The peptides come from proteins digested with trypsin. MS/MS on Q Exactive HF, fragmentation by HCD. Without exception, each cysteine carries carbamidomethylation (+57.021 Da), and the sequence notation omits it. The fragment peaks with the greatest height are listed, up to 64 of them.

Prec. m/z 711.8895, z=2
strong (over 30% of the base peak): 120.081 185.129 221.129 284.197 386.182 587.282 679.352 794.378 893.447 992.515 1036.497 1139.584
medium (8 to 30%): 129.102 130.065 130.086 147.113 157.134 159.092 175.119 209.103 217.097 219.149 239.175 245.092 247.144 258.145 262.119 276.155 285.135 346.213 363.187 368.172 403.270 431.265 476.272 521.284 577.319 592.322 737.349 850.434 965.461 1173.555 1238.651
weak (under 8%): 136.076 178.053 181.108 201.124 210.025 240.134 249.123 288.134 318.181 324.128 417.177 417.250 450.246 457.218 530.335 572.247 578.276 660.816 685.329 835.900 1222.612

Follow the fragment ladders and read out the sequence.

Precursor m/z 711.8895, charge 2+, neutral mass 1421.764 Da.

y series (read from the C-terminus; start 19.018, water plus a proton):
y1 175.119: +156.101 = R
y3 450.246: +275.127 = a gap that fits F + Q, or K + M(+15.99) (order open)
y4 521.284: +71.038 = A
y5 592.322: +71.038 = A
y6 679.352: +87.030 = S
y7 794.378: +115.026 = D
y8 893.447: +99.069 = V
y9 992.515: +99.068 = V
y10 1139.584: +147.069 = F
y11 1238.651: +99.067 = V
Whole peptide (MH+) minus the last y ion: 184.12 = a gap that fits A + L/I (order open)

From the N-terminus, the b series, with one proton (1.007) as its origin:
b2 185.129: +184.122 = a gap that fits A + L/I (order open)
b3 284.197: +99.068 = V
b4 431.265: +147.068 = F
b5 530.335: +99.070 = V

Together the steps give <gap 184.122>VFVVDSAA<gap 275.127>R, with each open stretch written as its mass.

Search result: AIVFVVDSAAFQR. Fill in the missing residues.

184.122 Da is AI, whose residues add up to 184.121.
275.127 Da is FQ, whose residues add up to 275.127.
The peptide's calculated mass is 1421.767 Da.

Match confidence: very strong, 99%
Matched peaks: 175.119 -> y1; 450.246 -> y3; 521.284 -> y4; 592.322 -> y5; 679.352 -> y6; 794.378 -> y7; 893.447 -> y8; 992.515 -> y9; 1139.584 -> y10; 1238.651 -> y11; 185.129 -> b2; 284.197 -> b3; 431.265 -> b4; 530.335 -> b5; 157.134 -> a2; 403.270 -> a4; 219.149 -> VF-CO internal; 247.144 -> VF internal; 346.213 -> VFV internal; 120.081 -> immonium F